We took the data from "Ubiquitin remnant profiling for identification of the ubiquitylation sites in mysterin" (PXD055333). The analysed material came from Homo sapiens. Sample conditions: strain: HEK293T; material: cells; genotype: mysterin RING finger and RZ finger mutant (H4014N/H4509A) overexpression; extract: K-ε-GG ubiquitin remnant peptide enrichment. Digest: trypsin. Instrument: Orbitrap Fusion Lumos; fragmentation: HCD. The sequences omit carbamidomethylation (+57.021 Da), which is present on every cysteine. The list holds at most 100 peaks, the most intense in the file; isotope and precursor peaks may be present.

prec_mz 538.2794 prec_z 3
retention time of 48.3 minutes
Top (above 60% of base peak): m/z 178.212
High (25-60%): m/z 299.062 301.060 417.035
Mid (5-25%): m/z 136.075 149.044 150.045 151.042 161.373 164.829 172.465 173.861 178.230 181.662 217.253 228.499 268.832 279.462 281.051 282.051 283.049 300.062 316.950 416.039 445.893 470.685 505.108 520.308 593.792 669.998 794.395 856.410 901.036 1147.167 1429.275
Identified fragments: 794.395 -> y6; 593.792 -> y10^2+; 136.075 -> immonium Y
Call: K(gg)AITAGYFYHTAR
Posterior probability: 60%
Observed mass: 1611.816 Da